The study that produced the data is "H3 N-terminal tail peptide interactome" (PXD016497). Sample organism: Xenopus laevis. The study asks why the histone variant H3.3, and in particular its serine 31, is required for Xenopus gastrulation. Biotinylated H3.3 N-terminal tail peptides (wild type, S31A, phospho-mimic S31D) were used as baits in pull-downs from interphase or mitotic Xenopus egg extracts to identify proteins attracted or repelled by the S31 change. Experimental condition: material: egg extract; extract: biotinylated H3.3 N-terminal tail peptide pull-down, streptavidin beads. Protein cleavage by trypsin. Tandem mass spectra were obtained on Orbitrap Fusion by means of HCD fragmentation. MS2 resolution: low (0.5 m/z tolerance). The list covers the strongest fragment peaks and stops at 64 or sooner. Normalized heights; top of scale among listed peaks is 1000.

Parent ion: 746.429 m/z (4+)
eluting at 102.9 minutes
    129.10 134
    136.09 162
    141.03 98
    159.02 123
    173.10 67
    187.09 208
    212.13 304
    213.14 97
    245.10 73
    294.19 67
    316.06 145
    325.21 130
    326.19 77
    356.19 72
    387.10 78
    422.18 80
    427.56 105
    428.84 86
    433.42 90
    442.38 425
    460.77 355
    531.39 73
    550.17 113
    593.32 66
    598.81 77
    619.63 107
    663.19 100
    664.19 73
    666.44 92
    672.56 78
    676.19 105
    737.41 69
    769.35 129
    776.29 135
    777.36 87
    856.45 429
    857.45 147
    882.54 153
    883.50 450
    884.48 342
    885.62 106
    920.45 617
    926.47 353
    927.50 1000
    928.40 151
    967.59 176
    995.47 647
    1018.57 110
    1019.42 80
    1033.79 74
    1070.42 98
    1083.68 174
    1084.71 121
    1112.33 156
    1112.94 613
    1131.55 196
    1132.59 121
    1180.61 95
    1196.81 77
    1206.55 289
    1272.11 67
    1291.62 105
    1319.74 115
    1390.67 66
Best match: ADEAYLIGKGLPPVQAYLSIPDIIKVAK 90%
Molecular formula: C140H228N32O39
Explained intensity: 32%
Bond coverage: 11 of 27
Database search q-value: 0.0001
Protein: Pyruvate carboxylase (pc.L, A0A974D4L2)
Peak annotations: y8 = 883.50, y8(2+) = 442.38, y10 = 1083.68, y11 = 1196.81, y11(2+) = 598.81, y17(2+) = 926.47, b2 = 187.09, b3 = 316.06, b4 = 387.10, b5 = 550.17, b6 = 663.19, b7 = 776.29, b10 = 1018.57, b11 = 1131.55, y1-H2O = 129.10, y7-NH3 = 769.35, a2 or y3(2+) = 159.02, Imm-Y = 136.09, b7 iso1 = 777.36, b10 iso1 = 1019.42, y10 iso1 = 1084.71, b11 iso1 = 1132.59